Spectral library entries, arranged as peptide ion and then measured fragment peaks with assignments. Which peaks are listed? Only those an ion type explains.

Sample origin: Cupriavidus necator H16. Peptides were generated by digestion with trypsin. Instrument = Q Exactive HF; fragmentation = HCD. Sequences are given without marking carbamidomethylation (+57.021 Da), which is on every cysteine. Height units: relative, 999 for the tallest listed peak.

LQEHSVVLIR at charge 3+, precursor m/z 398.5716
86.097=999 "imm. L/I"
101.071=26 "imm. Q"
110.072=175 "imm. H"
175.119=134 "y_1"
225.124=23 "b_2-NH3"
242.150=22 "b_2"
249.098=45 "int(EH-H2O)"
267.109=54 "int(EH)"
271.177=23 "y_2-NH3"
288.203=79 "y_2"
401.287=168 "y_3"
403.256=40 "y_7-H2O^2"
412.261=104 "y_7^2"
467.778=53 "y_8-H2O^2"
500.356=188 "y_4"
508.252=27 "b_4"
531.807=121 "y_9-H2O^2"
532.301=209 "y_9-NH3^2"
595.284=30 "b_5"
599.425=81 "y_5"
686.456=170 "y_6"
694.351=30 "b_6"
823.515=52 "y_7"
Estimated confidence: very strong

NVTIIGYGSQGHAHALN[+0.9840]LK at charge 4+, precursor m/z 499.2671
147.113=279 "y_1"
186.124=999 "a_2"
214.119=260 "b_2"
260.197=732 "y_2"
297.156=247 "b_3-H2O"
315.166=129 "b_3"
375.224=270 "y_3"
410.240=209 "b_4-H2O"
481.266=83 "y_9^2"
481.767=88 "y_9^2+i"
588.814=112 "y_11^2"
617.321=499 "y_12^2"
698.854=150 "y_13^2"
718.354=87 "b_14^2"
727.363=519 "y_14^2"
767.442=84 "y_7"
783.905=307 "y_15^2"
Estimated confidence: very strong

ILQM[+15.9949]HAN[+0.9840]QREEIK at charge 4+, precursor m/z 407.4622
129.103=580 "y_1-H2O"
130.086=355 "y_1-NH3"
147.113=457 "y_1"
199.181=480 "a_2"
227.176=70 "b_2"
242.150=232 "int(LQ)"
260.197=499 "y_2"
324.130=61 "int(HAN[+0.9840])"
392.721=69 "y_6-H2O^2"
393.215=60 "y_6-NH3^2"
401.725=999 "y_6^2"
467.560=63 "y_11^3"
494.757=52 "y_8^2"
505.253=375 "y_12^3"
543.251=222 "int(QREE)"
563.287=322 "y_9^2"
604.807=265 "y_10-CH4SO^2"
636.806=269 "y_10^2"
684.320=75 "b_11^2"
691.828=51 "y_11-H2O^2"
692.320=60 "y_11-NH3^2"
700.835=72 "y_11^2"
988.506=146 "y_8"
Estimated confidence: very strong